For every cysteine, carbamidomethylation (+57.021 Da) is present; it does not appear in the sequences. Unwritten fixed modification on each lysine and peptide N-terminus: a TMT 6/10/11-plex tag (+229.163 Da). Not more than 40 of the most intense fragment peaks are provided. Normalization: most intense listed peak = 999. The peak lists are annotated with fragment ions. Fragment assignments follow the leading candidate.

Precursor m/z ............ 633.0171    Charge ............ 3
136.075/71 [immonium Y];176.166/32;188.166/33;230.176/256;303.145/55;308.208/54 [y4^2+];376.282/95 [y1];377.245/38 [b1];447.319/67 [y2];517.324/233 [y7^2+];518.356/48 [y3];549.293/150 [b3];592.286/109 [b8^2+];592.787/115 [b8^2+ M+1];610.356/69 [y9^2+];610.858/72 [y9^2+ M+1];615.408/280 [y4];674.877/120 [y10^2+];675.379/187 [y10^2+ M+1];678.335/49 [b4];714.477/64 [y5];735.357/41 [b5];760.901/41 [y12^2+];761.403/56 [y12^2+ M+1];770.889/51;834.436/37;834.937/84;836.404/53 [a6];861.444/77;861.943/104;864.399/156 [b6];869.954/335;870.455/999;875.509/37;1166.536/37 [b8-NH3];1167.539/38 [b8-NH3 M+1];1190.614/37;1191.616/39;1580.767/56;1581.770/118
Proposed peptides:
1. FGDEGEYRVPAAK [0.99]
Modifications: only the fixed ones
Calculated mass: 1896.0147 Da
Mass error: +7.8 ppm
Share of listed intensity explained: 49%
Cleavages seen: 10 of 12
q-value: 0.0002
Species: Escherichia coli
Order not fixed by the main ion series: G2-D3, Y7-R8

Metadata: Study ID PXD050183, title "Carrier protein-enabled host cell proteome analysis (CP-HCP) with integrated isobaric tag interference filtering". The sample material stems from Escherichia coli. For digestion, trypsin was used. Instrument and fragmentation method: Orbitrap Fusion, HCD.